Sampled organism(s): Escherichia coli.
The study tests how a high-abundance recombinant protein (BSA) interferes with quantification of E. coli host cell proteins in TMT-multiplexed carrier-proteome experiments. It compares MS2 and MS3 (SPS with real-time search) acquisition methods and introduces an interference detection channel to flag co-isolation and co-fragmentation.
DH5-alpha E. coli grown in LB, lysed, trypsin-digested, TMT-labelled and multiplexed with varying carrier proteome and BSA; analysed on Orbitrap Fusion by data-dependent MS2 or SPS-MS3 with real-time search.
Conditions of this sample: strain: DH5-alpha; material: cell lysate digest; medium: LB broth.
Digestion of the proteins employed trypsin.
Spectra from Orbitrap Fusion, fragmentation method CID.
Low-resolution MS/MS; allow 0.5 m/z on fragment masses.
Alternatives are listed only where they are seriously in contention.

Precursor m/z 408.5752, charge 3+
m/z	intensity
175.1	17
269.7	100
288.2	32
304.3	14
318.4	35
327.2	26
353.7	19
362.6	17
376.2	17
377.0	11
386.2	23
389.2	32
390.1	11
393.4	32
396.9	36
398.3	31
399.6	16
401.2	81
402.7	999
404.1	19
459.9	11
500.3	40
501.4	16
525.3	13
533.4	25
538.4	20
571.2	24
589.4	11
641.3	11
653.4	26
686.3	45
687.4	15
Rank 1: [+229.1629]-GVNAN[+0.9840]HIIR (prob. 0.99)
PTMs: a TMT 6/10/11-plex tag on the N-terminus and deamidation on N5 | Formula: C50[13C]4H91N16[15N]O15 | Precursor error: +4.3 ppm | Backbone bonds with an ion: 6 of 8 | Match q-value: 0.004 | Protein: Glycerol kinase (glpK, P0A6F4) | Organism: Escherichia coli
Labelled peaks:
m/z 269.7: y4++
m/z 288.2: y2
m/z 327.2: y5++
m/z 386.2: b2
m/z 401.2: y3
m/z 402.7: p-H2O+++
m/z 500.3: b3
m/z 501.4: b3 isotope
m/z 571.2: b4
m/z 653.4: y5
m/z 686.3: b5
m/z 687.4: b5 isotope